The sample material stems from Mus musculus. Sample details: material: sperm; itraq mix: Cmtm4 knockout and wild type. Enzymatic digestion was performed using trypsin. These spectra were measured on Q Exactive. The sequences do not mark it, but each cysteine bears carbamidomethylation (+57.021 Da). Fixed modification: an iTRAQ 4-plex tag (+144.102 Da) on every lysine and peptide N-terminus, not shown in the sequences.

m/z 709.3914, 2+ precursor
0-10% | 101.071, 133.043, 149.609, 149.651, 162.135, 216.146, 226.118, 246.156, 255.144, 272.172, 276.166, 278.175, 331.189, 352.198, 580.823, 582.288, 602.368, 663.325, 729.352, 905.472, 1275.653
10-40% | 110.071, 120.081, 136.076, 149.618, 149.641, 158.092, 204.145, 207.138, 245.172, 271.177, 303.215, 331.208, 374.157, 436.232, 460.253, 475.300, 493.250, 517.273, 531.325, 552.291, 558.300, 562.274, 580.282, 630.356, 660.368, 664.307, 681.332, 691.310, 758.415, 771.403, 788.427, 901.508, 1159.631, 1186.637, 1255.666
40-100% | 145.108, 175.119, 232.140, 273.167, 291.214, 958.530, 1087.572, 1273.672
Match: SVEGLQEGSVLR
P(correct): 99%
Theoretical neutral mass: 1416.7694 Da; Error: -0.8 ppm; Matched intensity: 47%; From protein: Clustered mitochondria protein homolog (Cluh, Q5SW19); Position in protein: 106-117; Measured neutral mass: 1416.768 Da; Order taken from the database: G8-L11
Assignments: imm(Q) 101.071 | tag ion 145.108 | y1-NH3 158.092 | y1 175.119 | a1 204.145 | b1 232.140 | y2-NH3 271.177 | a2 303.215 | b2 331.208 | b3 460.253 | b4 517.273 | y5 531.325 | b5 630.356 | y6 660.368 | b6 758.415 | y7-NH3 771.403 | y7 788.427 | y8 901.508 | y9 958.530 | y10 1087.572 | y11 1186.637